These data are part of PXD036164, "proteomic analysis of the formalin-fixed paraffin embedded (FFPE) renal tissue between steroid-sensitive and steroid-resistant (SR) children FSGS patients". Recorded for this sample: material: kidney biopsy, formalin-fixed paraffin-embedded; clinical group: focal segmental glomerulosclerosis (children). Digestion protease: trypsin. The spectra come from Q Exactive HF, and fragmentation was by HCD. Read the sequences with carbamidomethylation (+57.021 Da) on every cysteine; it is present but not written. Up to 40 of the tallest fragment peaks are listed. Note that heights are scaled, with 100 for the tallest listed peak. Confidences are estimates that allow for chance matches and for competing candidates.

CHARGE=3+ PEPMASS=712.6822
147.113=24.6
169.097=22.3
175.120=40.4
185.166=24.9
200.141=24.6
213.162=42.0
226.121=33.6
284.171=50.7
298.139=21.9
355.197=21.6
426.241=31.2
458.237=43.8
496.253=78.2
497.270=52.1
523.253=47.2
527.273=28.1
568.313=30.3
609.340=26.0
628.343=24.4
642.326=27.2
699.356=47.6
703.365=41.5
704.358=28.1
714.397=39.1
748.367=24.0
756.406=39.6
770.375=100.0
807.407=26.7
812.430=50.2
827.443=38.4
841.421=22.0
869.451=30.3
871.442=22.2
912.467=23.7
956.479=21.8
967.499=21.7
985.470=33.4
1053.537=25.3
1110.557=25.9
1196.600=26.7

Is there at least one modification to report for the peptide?
No modifications to list.

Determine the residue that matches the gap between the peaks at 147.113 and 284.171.
The gap comes to 137.058. The residue that fits is histidine (H), residue mass 137.059.

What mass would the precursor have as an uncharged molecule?
Computed: 2135.025 Da. Method: (m/z − 1.00728) × 3.

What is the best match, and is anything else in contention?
{"APEPQPQGFDNQAFLPDHK": 0.99}

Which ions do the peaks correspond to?
147.113 (y(1)), 169.097 (b(2)), 284.171 (y(2)), 298.139 (b(3)), 496.253 (y(4)), 523.253 (b(5)), 609.340 (y(5)), 748.367 (b(7)), 756.406 (y(6)), 827.443 (y(7))

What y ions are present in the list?
y1, y2, y4, y5, y6 and y7.

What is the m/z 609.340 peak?
The peak at m/z 609.340 is assigned to y(5), which represents the last 5 residues (LPDHK), charge 1+.

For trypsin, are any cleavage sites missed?
Zero missed sites.

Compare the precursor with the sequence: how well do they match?
From the calculated m/z, 712.6763, an error of +8.2 ppm follows.